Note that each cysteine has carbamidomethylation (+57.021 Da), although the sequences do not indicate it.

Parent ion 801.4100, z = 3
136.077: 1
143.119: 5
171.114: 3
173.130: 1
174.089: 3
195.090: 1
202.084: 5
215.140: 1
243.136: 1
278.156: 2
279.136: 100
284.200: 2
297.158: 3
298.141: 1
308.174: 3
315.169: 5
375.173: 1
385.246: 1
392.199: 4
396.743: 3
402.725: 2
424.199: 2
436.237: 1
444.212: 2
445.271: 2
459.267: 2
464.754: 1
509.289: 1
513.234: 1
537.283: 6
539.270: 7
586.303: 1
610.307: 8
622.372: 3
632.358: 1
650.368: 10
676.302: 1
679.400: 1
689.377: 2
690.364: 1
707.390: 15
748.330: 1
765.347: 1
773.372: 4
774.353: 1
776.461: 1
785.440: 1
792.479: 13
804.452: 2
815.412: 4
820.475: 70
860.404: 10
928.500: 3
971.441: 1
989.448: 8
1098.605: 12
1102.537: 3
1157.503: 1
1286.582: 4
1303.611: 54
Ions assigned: 278.156 y2 | 392.199 y3 | 539.270 y4 | 610.307 y5 | 773.372 y6 | 860.404 y7 | 989.448 y8 | 1102.537 y9 | 1303.611 y11 | 171.114 b1 | 375.173 y3-NH3 | 971.441 y8-H2O | 1286.582 y11-NH3 | 143.119 a1 | 297.158 int(NSL-H2O) | 315.169 int(NSL) | 444.212 int(NSLE) | 136.077 imm(Y)
Top candidate: [Acetyl]-KQRDKVSSKNSLESYAFNMK
Posterior probability: 0.90
Elemental formula: C103H168N30O34S
Precursor error: +0.9 ppm
Explained intensity: 31%
From protein: Heat shock cognate 71 kDa protein (HSPA8, P11142)

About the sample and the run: Sampled organism(s): Homo sapiens. Peptide fragmentation: HCD.